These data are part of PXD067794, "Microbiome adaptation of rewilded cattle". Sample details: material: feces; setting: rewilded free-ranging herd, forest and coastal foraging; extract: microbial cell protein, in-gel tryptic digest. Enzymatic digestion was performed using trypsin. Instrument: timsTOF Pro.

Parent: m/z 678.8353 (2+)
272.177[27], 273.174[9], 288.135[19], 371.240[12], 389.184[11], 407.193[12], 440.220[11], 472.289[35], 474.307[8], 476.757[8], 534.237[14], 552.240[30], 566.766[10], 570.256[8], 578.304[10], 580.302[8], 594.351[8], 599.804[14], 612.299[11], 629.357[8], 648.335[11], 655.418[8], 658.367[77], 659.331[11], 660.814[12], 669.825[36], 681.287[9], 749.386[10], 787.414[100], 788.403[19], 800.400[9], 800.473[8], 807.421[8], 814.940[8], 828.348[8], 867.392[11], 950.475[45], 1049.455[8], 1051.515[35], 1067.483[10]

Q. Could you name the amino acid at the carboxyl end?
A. The residue is arginine (R).

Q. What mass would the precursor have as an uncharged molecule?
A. By the relation M = (m/z − 1.00728) × 2, M is 1355.656 Da.

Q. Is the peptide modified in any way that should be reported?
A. Nope.

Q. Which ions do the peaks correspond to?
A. y2 at 272.18, y3 at 371.24, y4 at 472.29, y5 at 658.37, y6 at 787.41, y7 at 950.48, y8 at 1051.52, y9 2+ at 599.80, b4 at 407.19, b5 at 570.26, b3-H2O at 288.14, b4-H2O at 389.18, b5-H2O at 552.24, b6-H2O at 681.29, b9-H2O at 1067.48, p-H2O 2+ at 669.83

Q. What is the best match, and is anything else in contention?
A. GTFTYEWTVPR
How sure: secure
Other contenders: none close